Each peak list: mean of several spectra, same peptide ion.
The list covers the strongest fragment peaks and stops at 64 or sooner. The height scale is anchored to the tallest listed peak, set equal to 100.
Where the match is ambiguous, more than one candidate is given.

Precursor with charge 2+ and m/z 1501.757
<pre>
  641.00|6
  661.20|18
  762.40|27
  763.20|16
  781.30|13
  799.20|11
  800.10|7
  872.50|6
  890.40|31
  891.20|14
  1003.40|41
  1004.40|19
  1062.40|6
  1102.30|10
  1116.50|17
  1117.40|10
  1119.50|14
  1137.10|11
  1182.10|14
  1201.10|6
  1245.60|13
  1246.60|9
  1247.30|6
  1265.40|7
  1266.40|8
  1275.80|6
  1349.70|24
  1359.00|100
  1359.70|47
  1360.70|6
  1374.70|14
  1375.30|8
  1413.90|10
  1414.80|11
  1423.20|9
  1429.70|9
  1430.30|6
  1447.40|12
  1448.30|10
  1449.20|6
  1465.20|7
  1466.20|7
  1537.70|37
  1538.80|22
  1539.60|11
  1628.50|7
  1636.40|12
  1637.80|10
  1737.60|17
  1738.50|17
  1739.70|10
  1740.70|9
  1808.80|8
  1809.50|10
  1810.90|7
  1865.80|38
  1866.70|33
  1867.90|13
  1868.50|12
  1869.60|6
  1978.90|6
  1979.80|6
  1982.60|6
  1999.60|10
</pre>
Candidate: ASQPAADGTPAGLGATVYEEILQTSQSIAR (confidence 0.99)
Elemental formula: C128H208N36O47
Intensity explained: 61%
Protein match: Protein bassoon (Bsn, O88778)
Protein's organism: Rattus norvegicus
Peak assignments:
- b7, 641.00
- y6, 661.20
- y7, 762.40
- b9-H2O, 781.30
- b9, 799.20
- y8-H2O, 872.50
- y8, 890.40
- y9, 1003.40
- y9 13C, 1004.40
- y10, 1116.50
- y10 13C, 1117.40
- b13-H2O, 1119.50
- y11, 1245.60
- y11 13C, 1246.60
- b15, 1265.40
- y27-H2O++ or b16-NH3, 1349.70
- y27++, 1359.00
- y12, 1374.70
- y13, 1537.70
- y13 13C, 1538.80
- b18, 1628.50
- y15, 1737.60
- y15 13C, 1738.50
- y16, 1808.80
- y17, 1865.80
- y17 13C, 1866.70
- y18, 1978.90
- y18 13C, 1979.80

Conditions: Organism(s): Rattus norvegicus. The peptide ions were fragmented by CID. The fragment scans are low resolution (about ±0.5 m/z).